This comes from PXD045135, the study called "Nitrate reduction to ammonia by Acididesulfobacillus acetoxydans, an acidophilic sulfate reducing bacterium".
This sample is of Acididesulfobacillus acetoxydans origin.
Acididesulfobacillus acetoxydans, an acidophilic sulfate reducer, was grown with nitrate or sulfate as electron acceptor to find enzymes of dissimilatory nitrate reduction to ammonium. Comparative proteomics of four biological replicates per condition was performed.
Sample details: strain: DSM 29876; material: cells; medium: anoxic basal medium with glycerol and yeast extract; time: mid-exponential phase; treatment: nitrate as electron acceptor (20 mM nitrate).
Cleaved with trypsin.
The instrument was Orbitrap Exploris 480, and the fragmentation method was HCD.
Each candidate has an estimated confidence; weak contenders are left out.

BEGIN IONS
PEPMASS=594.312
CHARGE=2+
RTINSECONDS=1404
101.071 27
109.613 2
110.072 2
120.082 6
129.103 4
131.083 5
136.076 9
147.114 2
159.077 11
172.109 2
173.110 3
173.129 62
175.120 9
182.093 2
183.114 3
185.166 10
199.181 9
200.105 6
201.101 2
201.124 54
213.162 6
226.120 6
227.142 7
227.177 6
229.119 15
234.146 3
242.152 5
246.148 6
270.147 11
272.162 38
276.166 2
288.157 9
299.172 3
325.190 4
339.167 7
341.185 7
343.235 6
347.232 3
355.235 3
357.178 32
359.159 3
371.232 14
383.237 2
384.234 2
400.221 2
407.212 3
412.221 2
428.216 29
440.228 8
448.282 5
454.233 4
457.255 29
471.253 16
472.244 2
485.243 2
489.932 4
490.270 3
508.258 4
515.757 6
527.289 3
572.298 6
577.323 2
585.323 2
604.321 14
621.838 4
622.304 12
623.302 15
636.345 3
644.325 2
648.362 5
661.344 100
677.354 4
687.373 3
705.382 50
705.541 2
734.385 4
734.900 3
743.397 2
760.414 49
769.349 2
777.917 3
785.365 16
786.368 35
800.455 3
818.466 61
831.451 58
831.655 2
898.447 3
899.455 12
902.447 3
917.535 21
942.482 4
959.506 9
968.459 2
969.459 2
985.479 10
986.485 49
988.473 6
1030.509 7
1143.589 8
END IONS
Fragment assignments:
m/z 175.120: y1 +R
m/z 457.255: y4 +PNA
m/z 604.321: y5 +F
m/z 661.344: y6 +G
m/z 760.414: y7 +V
m/z 831.451: y8 +A
m/z 959.506: y9 +Q
m/z 229.119: b2 +DL
m/z 357.178: b3 +Q
m/z 428.216: b4 +A
m/z 527.289: b5 +V
m/z 440.228: y4-NH3
m/z 644.325: y6-NH3
m/z 339.167: b3-H2O
m/z 201.124: a2
m/z 400.221: a4
m/z 299.172: internal-QAV
m/z 101.071: Q immonium
m/z 120.082: F immonium
Rank 1: DLQAVGFPNAR
Assignment confidence: 90%
Alternatives: nothing close
Modified residues: none | Molecular formula: C52H82N16O16 | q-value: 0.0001 | Source protein: 4Fe-4S ferredoxin, iron-sulphur binding, conserved site (DEACI_0673, A0A8S0WLJ0) | Residues: 42-52 | Taxon: Acididesulfobacillus acetoxydans
Looks chimeric with: SALVIGAETLSK/2 at m/z 594.85, with y1 147.114, b2 159.077, y2 234.146, b3 272.162, y3 347.232, b4 371.232, y4 448.282, y5 577.323, y6 648.362, y7 705.382, y8 818.466, y9 917.535